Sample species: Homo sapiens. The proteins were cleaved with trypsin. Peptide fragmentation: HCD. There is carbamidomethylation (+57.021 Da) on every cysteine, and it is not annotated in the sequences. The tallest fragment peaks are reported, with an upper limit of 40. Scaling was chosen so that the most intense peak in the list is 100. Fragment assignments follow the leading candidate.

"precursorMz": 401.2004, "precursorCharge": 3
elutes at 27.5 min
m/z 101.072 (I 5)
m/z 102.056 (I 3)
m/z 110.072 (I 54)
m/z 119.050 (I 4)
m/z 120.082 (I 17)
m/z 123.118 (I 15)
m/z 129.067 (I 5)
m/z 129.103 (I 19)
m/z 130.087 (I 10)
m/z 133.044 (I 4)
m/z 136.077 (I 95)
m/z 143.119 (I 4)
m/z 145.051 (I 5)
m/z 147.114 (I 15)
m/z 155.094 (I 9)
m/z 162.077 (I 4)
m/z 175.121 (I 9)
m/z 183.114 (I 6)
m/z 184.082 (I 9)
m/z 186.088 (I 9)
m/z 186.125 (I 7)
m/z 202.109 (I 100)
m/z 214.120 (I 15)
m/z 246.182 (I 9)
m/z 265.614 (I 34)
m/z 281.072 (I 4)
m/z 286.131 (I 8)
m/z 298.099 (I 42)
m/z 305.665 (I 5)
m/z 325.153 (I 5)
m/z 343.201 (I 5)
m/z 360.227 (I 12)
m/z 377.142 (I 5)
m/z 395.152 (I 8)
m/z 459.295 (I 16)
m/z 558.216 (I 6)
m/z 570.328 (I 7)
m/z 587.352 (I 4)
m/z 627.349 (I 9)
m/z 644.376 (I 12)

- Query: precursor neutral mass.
  Take the m/z, subtract 1.00728, multiply what remains by 3, and you get 1200.579 Da.

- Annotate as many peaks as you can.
  y1 +K (147.114), y2 +V (246.182), y3 +N (360.227), y4 +V (459.295), y5 +Q (587.352), y6 +G (644.376), b2 +HC (298.099), b3 +P (395.152), b4 +Y (558.216), y1-H2O (129.103), y1-NH3 (130.087), y3-NH3 (343.201), y5-NH3 (570.328), y6-NH3 (627.349), b3-H2O (377.142), internal GQ (186.088), internal VN-CO (186.125), internal VN (214.120), Q immonium (101.072), H immonium (110.072), C(cam) immonium (133.044), Y immonium (136.077)

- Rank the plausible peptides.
  1. HCPYGQVNVK	high, 99%

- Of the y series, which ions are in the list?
  y1, y2, y3, y4, y5 and y6.

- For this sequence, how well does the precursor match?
  The m/z calculates to 401.1976, so the error is +7.0 ppm.